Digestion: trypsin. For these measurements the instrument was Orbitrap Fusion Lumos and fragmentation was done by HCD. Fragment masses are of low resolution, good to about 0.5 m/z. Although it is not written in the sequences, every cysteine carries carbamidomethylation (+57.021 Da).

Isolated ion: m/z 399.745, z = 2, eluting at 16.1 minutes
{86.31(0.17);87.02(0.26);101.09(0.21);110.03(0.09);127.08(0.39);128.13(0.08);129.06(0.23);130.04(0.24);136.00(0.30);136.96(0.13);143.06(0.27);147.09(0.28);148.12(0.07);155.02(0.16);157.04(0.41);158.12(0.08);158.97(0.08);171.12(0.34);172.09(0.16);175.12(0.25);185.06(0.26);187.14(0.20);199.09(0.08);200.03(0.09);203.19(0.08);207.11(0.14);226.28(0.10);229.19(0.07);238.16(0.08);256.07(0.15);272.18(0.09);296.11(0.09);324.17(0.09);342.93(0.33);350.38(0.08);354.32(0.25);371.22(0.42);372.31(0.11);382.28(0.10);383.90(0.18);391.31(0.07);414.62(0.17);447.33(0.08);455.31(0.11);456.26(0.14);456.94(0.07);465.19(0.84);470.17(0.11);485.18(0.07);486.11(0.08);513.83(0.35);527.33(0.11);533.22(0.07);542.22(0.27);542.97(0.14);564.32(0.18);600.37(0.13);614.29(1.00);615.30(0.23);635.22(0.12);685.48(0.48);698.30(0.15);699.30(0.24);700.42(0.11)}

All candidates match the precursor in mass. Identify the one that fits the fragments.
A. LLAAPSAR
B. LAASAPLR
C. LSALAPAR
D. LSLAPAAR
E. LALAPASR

Option B. Matches (b and y ions) = 3 for A, 10 for B, 7 for C, 5 for D and 5 for E.

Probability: 99%
Peak labels: 157.04 (a2) | 175.12 (y1) | 185.06 (b2) | 238.16 (b3-18) | 256.07 (b3) | 272.18 (y5^2) | 342.93 (b4 or y7^2) | 456.26 (y4) | 614.29 (y6) | 615.30 (y6 13C) | 685.48 (y7)